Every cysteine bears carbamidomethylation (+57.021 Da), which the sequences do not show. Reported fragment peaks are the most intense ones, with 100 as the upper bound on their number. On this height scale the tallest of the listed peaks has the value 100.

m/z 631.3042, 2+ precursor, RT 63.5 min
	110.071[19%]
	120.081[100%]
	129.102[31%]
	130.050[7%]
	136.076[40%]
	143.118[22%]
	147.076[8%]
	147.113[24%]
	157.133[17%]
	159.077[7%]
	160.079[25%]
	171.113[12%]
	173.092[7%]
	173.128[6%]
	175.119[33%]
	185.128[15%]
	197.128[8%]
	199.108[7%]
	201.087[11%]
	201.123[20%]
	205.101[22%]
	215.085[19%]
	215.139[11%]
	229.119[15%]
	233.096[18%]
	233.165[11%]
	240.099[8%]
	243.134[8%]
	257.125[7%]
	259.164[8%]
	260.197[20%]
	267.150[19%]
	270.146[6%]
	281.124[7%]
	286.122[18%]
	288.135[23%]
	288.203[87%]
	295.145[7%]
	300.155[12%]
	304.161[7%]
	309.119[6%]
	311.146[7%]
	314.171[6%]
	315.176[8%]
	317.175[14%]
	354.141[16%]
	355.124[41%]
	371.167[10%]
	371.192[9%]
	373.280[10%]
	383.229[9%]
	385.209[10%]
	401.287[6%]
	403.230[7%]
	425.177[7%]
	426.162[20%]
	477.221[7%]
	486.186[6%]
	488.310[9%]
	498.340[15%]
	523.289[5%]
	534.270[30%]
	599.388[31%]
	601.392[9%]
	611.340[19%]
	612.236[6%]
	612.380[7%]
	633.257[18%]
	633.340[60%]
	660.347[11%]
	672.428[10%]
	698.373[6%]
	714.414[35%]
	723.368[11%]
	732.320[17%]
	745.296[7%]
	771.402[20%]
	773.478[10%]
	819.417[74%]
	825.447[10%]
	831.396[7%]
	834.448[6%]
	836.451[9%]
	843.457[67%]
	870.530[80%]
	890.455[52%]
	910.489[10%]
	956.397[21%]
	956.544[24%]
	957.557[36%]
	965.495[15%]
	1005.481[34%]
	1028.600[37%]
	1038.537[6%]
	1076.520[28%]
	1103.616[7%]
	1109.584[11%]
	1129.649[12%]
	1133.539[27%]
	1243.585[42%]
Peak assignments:
175.119	y1
240.099	b3-NH3
257.125	b3
288.203	y2
317.175	y5++
354.141	b4-H2O
355.124	b4-NH3
403.230	y3
425.177	b5-H2O
426.162	b5-NH3
534.270	y4
612.236	b6-NH3
633.340	y5
819.417	y6
890.455	y7
956.397	b9-H2O
1005.481	y8
1076.520	y9
1133.539	y10
Top hit: QGADAWVMDLR
How sure: confident, 99%
Mods: none
Elemental formula: C54H84N16O17S
Monoisotopic mass: 1260.5921 Da
Cleavages seen: 10 of 10
Residues whose order the peaks leave open: none
Likely also present: MTASPTAILDIK (2+, m/z 630.85): y1 147.113, b2 233.096, y2 260.197, y4 488.310, y5 601.392, y6 672.428, y7 773.478, y8 870.530, y9 957.557, y10 1028.600, y11 1129.649

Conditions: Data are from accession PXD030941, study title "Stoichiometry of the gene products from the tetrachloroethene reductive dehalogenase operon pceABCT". The protease here was trypsin. The data come from Orbitrap Exploris 480.